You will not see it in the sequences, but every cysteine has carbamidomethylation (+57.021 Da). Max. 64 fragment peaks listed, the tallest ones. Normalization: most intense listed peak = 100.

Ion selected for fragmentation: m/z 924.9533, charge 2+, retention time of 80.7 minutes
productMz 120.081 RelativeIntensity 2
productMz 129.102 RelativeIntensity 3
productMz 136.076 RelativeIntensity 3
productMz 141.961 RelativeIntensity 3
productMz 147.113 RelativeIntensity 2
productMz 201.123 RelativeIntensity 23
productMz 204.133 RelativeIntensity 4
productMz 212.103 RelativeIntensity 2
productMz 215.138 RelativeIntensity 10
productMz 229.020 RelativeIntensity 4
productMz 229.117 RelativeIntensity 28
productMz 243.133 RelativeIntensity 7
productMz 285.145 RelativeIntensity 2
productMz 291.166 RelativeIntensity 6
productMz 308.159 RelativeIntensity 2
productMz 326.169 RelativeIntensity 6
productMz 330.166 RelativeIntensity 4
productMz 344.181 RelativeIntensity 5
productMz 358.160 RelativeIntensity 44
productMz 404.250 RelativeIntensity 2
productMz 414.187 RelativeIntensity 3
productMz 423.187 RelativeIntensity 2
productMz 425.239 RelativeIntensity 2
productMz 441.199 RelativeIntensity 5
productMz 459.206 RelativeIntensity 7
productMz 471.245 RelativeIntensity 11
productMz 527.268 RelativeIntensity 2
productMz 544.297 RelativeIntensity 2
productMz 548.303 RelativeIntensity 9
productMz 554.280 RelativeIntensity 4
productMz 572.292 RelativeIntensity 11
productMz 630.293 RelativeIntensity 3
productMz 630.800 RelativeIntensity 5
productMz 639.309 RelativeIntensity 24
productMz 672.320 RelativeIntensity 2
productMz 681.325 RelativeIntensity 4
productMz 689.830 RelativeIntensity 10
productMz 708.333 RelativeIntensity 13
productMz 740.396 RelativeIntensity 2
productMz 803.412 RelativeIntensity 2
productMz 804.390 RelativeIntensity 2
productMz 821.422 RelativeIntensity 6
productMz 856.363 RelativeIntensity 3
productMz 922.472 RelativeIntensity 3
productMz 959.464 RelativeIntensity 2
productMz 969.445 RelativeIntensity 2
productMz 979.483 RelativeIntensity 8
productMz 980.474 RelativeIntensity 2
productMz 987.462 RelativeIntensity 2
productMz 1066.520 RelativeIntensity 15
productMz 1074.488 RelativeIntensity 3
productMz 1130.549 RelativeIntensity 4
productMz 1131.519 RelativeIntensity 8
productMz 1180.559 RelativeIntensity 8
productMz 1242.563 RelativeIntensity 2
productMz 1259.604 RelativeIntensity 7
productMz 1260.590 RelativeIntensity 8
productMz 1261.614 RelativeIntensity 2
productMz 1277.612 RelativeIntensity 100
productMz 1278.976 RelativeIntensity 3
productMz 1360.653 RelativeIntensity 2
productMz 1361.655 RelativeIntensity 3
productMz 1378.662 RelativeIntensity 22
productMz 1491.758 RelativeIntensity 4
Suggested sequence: DLELTPNSGTLCGSLSGK
How sure: very high
Formula: C76H129N21O30S; Monoisotopic mass: 1847.8935 Da; Precursor mass error: -0.8 ppm; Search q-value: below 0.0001
Peak assignments:
147.11	y1 +K
204.13	y2 +G
291.17	y3 +S
404.25	y4 +L
548.30	y6 +GS
708.33	y7 +C
821.42	y8 +L
922.47	y9 +T
979.48	y10 +G
1066.52	y11 +S
1180.56	y12 +N
1277.61	y13 +P
639.31	y13 2+
1378.66	y14 +T
689.83	y14 2+
1491.76	y15 +L
229.12	b2 +DL
358.16	b3 +E
471.25	b4 +L
572.29	b5 +T
129.10	y1-H2O
803.41	y8-H2O
804.39	y8-NH3
1259.60	y13-H2O
1260.59	y13-NH3
630.80	y13-NH3 2+
1360.65	y14-H2O
681.33	y14-NH3 2+
554.28	b5-H2O
201.12	a2
330.17	a3
544.30	a5
212.10	int(PN)
215.14	int(LT)
243.13	int(LE)
326.17	int(ELT-H2O)
344.18	int(ELT)
1361.66	y14-H2O M+1

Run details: The sample was prepared from Homo sapiens. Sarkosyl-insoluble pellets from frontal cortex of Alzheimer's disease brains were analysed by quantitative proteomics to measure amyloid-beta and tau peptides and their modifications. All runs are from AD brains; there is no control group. Sample conditions: material: frontal cortex; clinical group: Alzheimer's disease. The proteins had been digested by trypsin. Mass spectrometer Orbitrap Eclipse, fragmentation HCD.